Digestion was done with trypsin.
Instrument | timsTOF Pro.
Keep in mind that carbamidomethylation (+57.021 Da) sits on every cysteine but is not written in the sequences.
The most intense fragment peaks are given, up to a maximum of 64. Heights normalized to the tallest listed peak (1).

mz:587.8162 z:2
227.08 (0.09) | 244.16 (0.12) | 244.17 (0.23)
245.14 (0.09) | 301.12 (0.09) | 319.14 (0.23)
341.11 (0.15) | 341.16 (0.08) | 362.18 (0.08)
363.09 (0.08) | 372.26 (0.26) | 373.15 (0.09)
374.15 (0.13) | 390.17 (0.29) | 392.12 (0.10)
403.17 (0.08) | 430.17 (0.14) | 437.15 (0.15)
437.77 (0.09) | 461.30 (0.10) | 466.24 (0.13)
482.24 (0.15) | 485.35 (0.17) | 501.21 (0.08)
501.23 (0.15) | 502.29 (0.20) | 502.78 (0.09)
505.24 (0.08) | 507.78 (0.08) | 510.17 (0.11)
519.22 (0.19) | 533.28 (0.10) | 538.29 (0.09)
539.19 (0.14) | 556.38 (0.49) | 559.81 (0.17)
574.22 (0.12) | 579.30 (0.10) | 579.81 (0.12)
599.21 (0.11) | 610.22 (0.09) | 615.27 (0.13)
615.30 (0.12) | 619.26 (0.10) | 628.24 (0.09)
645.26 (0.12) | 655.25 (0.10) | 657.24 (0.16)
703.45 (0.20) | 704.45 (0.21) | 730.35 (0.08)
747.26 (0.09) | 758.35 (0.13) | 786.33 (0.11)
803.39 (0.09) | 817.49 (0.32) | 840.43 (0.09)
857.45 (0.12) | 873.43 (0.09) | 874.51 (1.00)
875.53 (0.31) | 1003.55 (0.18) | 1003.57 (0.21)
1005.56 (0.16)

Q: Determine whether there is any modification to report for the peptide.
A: No.

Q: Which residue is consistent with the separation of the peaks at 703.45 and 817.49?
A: The gap comes to 114.04. The residue that fits is asparagine (N), residue mass 114.04.

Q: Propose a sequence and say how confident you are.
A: {"GNEGNFALKPK": "very strong, 99%"}

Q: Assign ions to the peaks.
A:
244.17: y2
372.26: y3
485.35: y4
556.38: y5
703.45: y6
817.49: y7
874.51: y8
437.77: y8²⁺
1003.55: y9
502.29: y9²⁺
301.12: b3
466.24: b9²⁺
341.11: b4-NH3
786.33: b8-NH3
579.30: parent-NH3²⁺
319.14: int GNF

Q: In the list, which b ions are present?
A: b3 and b9.

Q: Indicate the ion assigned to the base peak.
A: The ion observed at m/z 874.51 is y8. It represents the last 8 residues (GNFALKPK), charge 1+.